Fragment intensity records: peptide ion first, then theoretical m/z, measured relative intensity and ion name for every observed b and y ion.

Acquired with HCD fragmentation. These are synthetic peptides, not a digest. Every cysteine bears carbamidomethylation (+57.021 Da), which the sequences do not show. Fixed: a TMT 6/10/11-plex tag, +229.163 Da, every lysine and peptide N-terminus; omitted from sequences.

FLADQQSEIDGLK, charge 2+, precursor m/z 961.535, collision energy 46
376.276 38 y1
377.239 100 b1
489.360 8 y2
490.323 44 b2
546.381 39 y3
561.360 21 b3
661.408 8 y4
676.387 59 b4
774.492 4 y5
804.445 10 b5
903.535 1 y6
932.504 6 b6
1019.536 2 b7
1148.578 2 b8

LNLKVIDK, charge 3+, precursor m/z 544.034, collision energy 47
343.254 44 b1
376.276 100 y1
457.297 47 b2
464.323 23 b4^2+
491.303 23 y2
513.857 10 b5^2+
530.860 3 y5^2+
570.381 19 b3
587.402 24 y6^2+
604.387 27 y3
627.913 9 b7^2+
644.424 5 y7^2+
703.455 20 y4

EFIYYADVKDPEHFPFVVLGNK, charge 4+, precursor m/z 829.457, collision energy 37
359.213 14 b1
376.276 42 y1
490.319 21 y2
506.281 11 b2
547.340 100 y3
619.365 23 b3
660.424 71 y4
689.359 33 b13^3+
738.382 13 b14^3+
759.493 47 y5
782.429 26 b4
794.445 13 b9^2+
819.756 10 b16^3+
851.958 88 b10^2+
858.561 16 y6
945.492 8 b5
965.006 71 b12^2+
1005.629 7 y7
1016.529 8 b6
1033.535 21 b13^2+
1102.682 33 y8
1107.070 8 b14^2+
1131.556 15 b7

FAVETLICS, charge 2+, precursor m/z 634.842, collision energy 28
266.081 100 y2
379.165 13 y3
547.344 6 b3
676.387 17 b4
777.434 37 b5
890.518 94 b6
1003.603 88 b7

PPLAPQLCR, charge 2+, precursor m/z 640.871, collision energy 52
175.119 100 y1
327.223 19 b1
335.150 23 y2
424.276 15 b2
448.234 12 y3
537.360 86 b3
608.397 87 b4
673.345 27 y5
744.382 11 y6
833.508 4 b6
954.519 11 y8

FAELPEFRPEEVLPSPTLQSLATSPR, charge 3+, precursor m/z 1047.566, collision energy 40
175.119 16 y1
272.172 20 y2
359.204 10 y3
377.239 34 b1
448.276 27 b2
460.251 6 y4
531.289 11 y5
577.318 100 b3
585.828 2 y11^2+
610.337 12 b8^2+
629.344 2 y12^2+
644.373 7 y6
690.402 76 b4
723.385 11 b10^2+
731.405 13 y7
787.455 6 b5
787.906 28 b11^2+
837.440 27 b12^2+
859.463 16 y8
893.982 41 b13^2+
916.498 34 b6
942.509 5 b14^2+
972.547 17 y9
986.025 23 b15^2+
1039.566 3 y19^2+
1063.566 15 b7
1073.595 7 y10
1085.075 10 b17^2+
1113.100 32 y20^2+
1141.617 7 b18^2+
1170.648 21 y11
1177.621 3 y21^2+
1205.646 6 b19^2+
1226.148 15 y22^2+
1249.162 3 b20^2+
1257.680 14 y12
1282.690 17 y23^2+
1347.211 4 y24^2+
1354.733 76 y13
1382.729 16 y25^2+
1467.817 17 y14
1483.789 8 b25^2+
1566.885 12 y15
1574.805 4 b11
1673.874 3 b12
1695.928 11 y16
1786.958 6 b13
1922.023 23 y18

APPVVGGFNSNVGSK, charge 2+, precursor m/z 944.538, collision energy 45
301.207 100 b1
376.276 39 y1
398.260 28 b2
463.308 27 y2
495.313 3 b3
520.329 75 y3
594.381 17 b4
619.398 26 y4
693.450 4 b5
733.441 11 y5
750.471 2 b6
807.493 4 b7
820.473 14 y6
934.516 7 y7
1081.584 2 y8
1138.605 2 y9
1195.627 6 y10
1294.695 3 y11
1490.816 1 y13

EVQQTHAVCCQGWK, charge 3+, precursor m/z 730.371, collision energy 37
359.213 14 b1
376.276 82 y1
458.281 18 b2
476.756 100 b6^2+
512.275 77 b7^2+
561.809 23 b8^2+
562.355 18 y2
586.340 36 b3
619.377 59 y3
641.824 9 b9^2+
714.398 55 b4
747.435 23 y4
815.446 91 b5
907.466 32 y5
952.505 14 b6
1023.542 9 b7
1067.496 59 y6
1122.610 9 b8
1166.565 32 y7
1237.602 23 y8